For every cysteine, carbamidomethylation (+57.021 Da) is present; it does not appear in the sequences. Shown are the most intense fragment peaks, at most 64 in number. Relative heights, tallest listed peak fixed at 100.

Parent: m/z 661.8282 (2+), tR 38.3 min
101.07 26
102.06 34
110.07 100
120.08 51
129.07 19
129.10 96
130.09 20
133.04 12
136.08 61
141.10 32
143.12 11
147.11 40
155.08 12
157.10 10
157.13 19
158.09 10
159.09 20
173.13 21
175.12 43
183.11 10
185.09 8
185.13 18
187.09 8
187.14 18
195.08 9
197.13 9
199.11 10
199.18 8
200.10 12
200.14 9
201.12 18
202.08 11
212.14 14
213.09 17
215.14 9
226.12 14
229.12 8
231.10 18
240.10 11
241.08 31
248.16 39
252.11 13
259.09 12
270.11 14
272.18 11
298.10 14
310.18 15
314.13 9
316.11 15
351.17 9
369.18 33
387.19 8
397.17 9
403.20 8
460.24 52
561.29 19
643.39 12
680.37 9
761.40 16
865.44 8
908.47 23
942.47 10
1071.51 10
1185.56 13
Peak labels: 147.11 (y1+ +K), 248.16 (y2+ +T), 460.24 (y4+ +PD), 561.29 (y5+ +T), 761.40 (y7+ +TV), 908.47 (y8+ +F), 259.09 (b2+ +EE), 316.11 (b3+ +G), 129.10 (y1-H2O+), 130.09 (y1-NH3+), 241.08 (b2-H2O+), 298.10 (b3-H2O+), 397.17 (b4-H2O+), 102.06 (a1+), 231.10 (a2+), 314.13 (internal TPD), 120.08 (immonium F)
Call: EEGVFTVTPDTK
Match confidence: confident, 99%
Other candidates: none
Modified residues: none
Elemental formula: C58H91N13O22
Calculated monoisotopic mass: 1321.6402 Da
Error: +1.3 ppm
Intensity explained: 39%
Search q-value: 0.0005
Source protein: CUB domain-containing protein 1 (CDCP1, Q9H5V8)
Position in protein: 543-554
Species: Homo sapiens
Observed mass: 1321.642 Da
Order taken from the database: T6-V7, P9-D10

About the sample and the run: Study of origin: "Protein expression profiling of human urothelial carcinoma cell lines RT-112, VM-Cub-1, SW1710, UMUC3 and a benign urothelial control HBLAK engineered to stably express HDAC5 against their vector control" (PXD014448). In terms of species, the sample is from Homo sapiens. The sample: strain: VM-CUB-1; material: cultured cells; genotype: HDAC5 overexpression (lentiviral); health: urothelial carcinoma; medium: DMEM GlutaMAX with 10% fetal calf serum. enzyme=trypsin. Instrument: Q Exactive (fragmentation by HCD).